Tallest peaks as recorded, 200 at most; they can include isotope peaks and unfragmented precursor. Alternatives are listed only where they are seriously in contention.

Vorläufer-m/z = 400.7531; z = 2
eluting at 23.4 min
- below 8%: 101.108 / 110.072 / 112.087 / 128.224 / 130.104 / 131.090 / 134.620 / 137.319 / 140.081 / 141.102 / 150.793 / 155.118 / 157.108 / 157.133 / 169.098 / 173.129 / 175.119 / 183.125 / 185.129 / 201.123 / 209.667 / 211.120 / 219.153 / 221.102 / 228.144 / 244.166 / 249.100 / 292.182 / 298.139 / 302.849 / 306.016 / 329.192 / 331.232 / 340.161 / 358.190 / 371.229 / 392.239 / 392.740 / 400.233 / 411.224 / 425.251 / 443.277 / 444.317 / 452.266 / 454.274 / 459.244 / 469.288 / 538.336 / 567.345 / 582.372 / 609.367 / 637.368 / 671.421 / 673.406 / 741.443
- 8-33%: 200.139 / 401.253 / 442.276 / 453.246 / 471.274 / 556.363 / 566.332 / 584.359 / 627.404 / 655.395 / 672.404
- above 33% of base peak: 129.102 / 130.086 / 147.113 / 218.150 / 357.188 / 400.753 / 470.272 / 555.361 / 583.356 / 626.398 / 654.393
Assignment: RAEILAK (0.99)
Mods: none
Error: +0.1 ppm
Share of listed intensity explained: 92%
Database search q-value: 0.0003
Protein match: Delta-1-pyrroline-5-carboxylate dehydrogenase, mitochondrial (ALDH4A1, P30038)
Location: 140-146
Protein's organism: Homo sapiens
Assigned peaks: immonium K = 101.108, immonium R-NH3 = 112.087, y1-H2O = 129.102, y1-NH3 = 130.086, y1-H2O iso1 = 130.104, y1-NH3 iso1 = 131.090, y1 = 147.113, internal-LA-CO = 157.133, internal-LA = 185.129, y2-H2O = 200.139, y2-NH3 = 201.123, b2-NH3 = 211.120, y2 = 218.150, y2 iso1 = 219.153, b2 = 228.144, b5 2+ = 292.182, a3 = 329.192, y3 = 331.232, b3-NH3 = 340.161, b3 = 357.188, b3 iso1 = 358.190, precursor-NH3 2+ = 392.239, precursor-NH3 2+ iso1 = 392.740, precursor 2+ = 400.753, precursor 2+ iso1 = 401.253, a4 = 442.276, a4 iso1 = 443.277, y4 = 444.317, b4-H2O = 452.266, b4-NH3 = 453.246, b4 = 470.272, b4 iso1 = 471.274, a5 = 555.361, a5 iso1 = 556.363, b5-NH3 = 566.332, b5 = 583.356, b5 iso1 = 584.359, a6 = 626.398, a6 iso1 = 627.404, b6-NH3 = 637.368, b6 = 654.393, b6 iso1 = 655.395

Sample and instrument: Sample: Homo sapiens. Conditions of this sample: run type: fraction series; material: kidney cortex biopsy, pooled; fraction: gel slice 14. Digestion: trypsin. MS/MS acquired on Q Exactive HF.